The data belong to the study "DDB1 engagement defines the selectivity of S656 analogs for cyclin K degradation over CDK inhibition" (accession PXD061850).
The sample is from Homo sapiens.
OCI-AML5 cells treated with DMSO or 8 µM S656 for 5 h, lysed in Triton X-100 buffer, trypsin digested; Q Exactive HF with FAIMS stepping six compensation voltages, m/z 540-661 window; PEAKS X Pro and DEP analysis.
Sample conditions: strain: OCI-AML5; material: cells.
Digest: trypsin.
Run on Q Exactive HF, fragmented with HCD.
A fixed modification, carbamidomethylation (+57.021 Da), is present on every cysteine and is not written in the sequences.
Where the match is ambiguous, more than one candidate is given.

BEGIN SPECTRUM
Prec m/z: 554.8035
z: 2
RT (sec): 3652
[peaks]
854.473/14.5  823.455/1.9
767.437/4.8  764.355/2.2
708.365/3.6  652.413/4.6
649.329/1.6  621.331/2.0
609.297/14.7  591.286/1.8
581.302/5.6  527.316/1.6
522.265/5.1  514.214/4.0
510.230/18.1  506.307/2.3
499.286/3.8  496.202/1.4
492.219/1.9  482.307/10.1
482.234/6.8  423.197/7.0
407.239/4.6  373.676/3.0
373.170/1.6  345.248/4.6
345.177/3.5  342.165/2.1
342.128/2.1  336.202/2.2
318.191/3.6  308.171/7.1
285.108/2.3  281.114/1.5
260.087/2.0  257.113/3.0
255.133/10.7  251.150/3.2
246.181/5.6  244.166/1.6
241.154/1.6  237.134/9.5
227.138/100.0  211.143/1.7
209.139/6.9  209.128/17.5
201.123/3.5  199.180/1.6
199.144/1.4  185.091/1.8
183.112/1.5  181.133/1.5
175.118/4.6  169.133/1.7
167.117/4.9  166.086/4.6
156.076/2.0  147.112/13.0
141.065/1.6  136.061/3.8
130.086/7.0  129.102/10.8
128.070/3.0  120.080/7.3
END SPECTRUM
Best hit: [+26.0157]-DLSDGIHVVK - highly likely, 85%
Theoretical neutral mass: 1107.5924 Da
Error: +0.0 ppm
Matched intensity: 63%
Bond coverage: 8 of 9
Measured neutral mass: 1107.592 Da
Labelled peaks:
y1 +K: 147.112
y2 +V: 246.181
y3 +V: 345.248
y4 +H: 482.307
y6 +GI: 652.413
y7 +D: 767.437
y8 +S: 854.473
b2 +[+26.0157]-DL: 255.133
b3 +S: 342.165
b5 +DG: 514.214
b7 +IH: 764.355
y1-H2O: 129.102
y1-NH3: 130.086
b5-H2O: 496.202
b7-H2O++: 373.676
a2: 227.138
internal LS-H2O: 183.112
internal VV: 199.144
internal LS: 201.123
internal HV-CO: 209.139
internal HV: 237.134
internal IH: 251.150
internal SDG: 260.087
internal GIH: 308.171
internal HVV: 336.202
internal LSDG: 373.170
internal GIHV: 407.239
internal DGIH: 423.197